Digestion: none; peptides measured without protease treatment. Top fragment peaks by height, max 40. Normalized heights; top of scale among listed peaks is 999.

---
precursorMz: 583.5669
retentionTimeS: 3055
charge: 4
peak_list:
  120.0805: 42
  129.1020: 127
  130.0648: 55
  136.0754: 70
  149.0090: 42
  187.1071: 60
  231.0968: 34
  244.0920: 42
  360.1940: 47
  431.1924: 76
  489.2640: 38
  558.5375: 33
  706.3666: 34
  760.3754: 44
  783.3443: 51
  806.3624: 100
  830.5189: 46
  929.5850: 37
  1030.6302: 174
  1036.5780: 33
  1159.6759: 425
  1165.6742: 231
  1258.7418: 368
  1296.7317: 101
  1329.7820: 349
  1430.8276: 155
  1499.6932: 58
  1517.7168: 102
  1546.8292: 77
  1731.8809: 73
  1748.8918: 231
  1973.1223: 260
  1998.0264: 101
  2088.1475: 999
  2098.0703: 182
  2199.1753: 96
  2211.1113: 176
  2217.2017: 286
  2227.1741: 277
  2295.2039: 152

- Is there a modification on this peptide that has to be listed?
  No modifications to list.

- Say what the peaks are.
  830.5189 [y7], 929.5850 [y8], 1030.6302 [y9], 1159.6759 [y10], 1258.7418 [y11], 1329.7820 [y12], 1430.8276 [y13], 1973.1223 [y17], 2088.1475 [y18], 2217.2017 [y19], 244.0920 [b2], 129.1020 [y1-H2O], 2199.1753 [y19-H2O], 231.0968 [internal-ET]

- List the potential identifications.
  NEDLRSWTAVETVAQISKRK
Certainty: firm, 99%

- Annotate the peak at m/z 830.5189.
  m/z 830.5189 is identified as y7, representing the last 7 residues (AQISKRK), charge 1+.

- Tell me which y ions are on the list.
  y7, y8, y9, y10, y11, y12, y13, y17, y18 and y19.

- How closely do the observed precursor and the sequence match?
  By calculation the m/z is 583.5658, which means an error of +1.8 ppm.